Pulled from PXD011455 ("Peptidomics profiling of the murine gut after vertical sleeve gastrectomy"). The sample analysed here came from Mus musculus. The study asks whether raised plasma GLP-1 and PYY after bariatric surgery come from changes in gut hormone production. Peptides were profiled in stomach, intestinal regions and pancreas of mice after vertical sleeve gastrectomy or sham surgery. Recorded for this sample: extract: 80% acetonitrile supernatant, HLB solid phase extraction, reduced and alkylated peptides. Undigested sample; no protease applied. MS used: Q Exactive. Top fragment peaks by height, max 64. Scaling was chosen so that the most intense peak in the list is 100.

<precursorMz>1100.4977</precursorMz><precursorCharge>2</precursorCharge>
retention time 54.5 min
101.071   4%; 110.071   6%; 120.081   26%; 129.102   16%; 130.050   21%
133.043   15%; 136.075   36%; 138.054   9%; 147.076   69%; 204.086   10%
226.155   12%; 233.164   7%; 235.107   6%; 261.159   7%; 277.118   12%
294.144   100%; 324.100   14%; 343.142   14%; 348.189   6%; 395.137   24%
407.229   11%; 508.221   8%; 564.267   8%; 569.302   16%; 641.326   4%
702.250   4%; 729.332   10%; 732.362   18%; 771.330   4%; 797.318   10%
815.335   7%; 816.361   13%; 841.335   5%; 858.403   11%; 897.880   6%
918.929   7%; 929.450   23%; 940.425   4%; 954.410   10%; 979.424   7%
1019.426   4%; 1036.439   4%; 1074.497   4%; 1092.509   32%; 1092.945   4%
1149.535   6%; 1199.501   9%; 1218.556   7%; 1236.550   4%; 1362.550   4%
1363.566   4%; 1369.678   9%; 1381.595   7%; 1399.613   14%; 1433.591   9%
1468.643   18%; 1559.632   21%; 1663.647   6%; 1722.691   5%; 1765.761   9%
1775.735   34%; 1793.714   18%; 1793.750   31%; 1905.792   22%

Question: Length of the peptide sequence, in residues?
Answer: Peptide length = 19 residues.

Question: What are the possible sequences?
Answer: ISC[+57.0215]PKGSQAYGSYC[+57.0215]YALFQ (firm)

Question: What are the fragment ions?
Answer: imm Q 101.071 | imm F 120.081 | y_1-NH3 130.050 | imm C(cam) 133.043 | imm Y 136.075 | y_1 147.076 | PK internal 226.155 | LF-CO internal 233.164 | AY internal 235.107 | LF internal 261.159 | y_2-NH3 277.118 | y_2 294.144 | YC[+57.0215] internal 324.100 | b_3-H2O 343.142 | YAL internal 348.189 | C[+57.0215]YA internal 395.137 | y_3 407.229 | C[+57.0215]YAL internal 508.221 | PKGSQA internal 569.302 | y_5 641.326 | b_14-H2O++ 771.330 | b_8 858.403 | b_9 929.450 | b_10-H2O 1074.497 | b_10 1092.509 | b_11 1149.535 | b_12-H2O 1218.556 | b_12 1236.550 | b_13-H2O 1381.595 | b_13 1399.613 | b_14 1559.632 | b_15 1722.691 | a_16 1765.761 | b_16-H2O 1775.735 | b_16 1793.750